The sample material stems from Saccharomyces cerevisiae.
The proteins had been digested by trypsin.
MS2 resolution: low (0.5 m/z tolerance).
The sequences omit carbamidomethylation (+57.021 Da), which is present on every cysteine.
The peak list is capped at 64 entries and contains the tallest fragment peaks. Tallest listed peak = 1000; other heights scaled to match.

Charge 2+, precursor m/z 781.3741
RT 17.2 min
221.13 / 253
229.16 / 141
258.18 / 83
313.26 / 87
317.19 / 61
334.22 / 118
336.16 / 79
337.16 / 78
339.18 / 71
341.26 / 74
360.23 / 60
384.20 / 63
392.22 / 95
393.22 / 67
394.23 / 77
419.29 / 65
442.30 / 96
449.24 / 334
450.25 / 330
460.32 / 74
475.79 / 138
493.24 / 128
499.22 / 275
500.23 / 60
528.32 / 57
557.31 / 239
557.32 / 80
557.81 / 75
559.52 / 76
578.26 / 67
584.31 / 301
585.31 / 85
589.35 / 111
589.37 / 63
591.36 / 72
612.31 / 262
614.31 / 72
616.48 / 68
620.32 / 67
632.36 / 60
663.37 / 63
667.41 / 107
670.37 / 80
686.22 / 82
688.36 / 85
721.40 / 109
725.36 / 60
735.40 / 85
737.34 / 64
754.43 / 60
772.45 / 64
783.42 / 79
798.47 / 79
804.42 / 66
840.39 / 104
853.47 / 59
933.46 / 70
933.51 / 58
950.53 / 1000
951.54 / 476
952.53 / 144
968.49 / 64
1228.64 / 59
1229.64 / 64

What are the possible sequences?
GYIDYPTYEEALK
Probability: 0.99

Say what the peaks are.
221.13 b2 | 313.26 y3-H2O | 317.19 b3-NH3 | 334.22 b3 | 442.30 y4-H2O | 449.24 b4 | 460.32 y4 | 475.79 y8^2 | 557.31 y9^2 | 584.31 a5 | 589.35 y5 | 612.31 b5 | 735.40 y6-NH3 | 772.45 precursor-H2O^2 | 853.47 y7 | 933.46 y8-NH3 | 950.53 y8 | 951.54 y8 isotope | 1228.64 y10

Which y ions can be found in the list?
y4, y5, y7, y8, y9 and y10.

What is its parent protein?
NADPH dehydrogenase 2 (OYE2, Q03558), residues 382 to 394.

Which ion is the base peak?
m/z 950.53 corresponds to y8, i.e. the last 8 residues (PTYEEALK), charge 1+.